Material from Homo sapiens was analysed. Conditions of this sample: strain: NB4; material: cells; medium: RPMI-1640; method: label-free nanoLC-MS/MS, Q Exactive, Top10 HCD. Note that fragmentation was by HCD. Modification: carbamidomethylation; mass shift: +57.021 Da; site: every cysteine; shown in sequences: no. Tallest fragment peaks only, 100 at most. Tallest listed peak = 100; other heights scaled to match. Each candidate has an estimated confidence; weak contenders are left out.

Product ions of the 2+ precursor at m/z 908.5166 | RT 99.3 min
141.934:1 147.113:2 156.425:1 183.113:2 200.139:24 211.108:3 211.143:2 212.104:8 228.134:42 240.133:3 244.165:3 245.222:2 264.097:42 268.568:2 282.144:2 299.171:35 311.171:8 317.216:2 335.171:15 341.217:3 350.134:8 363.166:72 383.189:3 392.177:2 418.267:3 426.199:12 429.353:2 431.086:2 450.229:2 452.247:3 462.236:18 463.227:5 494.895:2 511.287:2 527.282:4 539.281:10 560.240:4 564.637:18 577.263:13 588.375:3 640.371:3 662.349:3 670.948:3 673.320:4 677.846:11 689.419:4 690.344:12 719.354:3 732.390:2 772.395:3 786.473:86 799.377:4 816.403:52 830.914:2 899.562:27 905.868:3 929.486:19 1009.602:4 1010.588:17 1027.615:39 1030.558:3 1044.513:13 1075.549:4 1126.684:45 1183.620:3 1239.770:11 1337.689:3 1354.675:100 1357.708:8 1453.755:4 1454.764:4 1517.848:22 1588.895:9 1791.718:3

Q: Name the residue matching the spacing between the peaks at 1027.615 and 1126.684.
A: The spacing comes out at 99.069. That corresponds to valine (V), residue mass 99.068.

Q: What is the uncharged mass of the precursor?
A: 1815.019 Da, from (m/z − 1.00728) × 2.

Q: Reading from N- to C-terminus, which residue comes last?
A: Lysine, symbol K.

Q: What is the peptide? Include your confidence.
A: NLAYDIVQLPTGLTGIK
Probability: 0.99

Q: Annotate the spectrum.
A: y1 = 147.11; a2 = 200.14; b2-NH3 = 211.11; int LP = 211.14; b2 = 228.13; b3-NH3 = 282.14; b3 = 299.17; y3 = 317.22; int IVQ = 341.22; int AYD = 350.13; y4 = 418.27; b4 = 462.24; int PTGLTG = 527.28; b5-NH3 = 560.24; b5 = 577.26; y6 = 588.38; a6 = 662.35; b6-NH3 = 673.32; y7 = 689.42; b6 = 690.34; b7-NH3 = 772.40; y8 = 786.47; y9 = 899.56; y10-H2O = 1009.60; y10-NH3 = 1010.59; y10 = 1027.62; b9 = 1030.56; y11 = 1126.68; y12 = 1239.77; y14 = 1517.85; y15 = 1588.90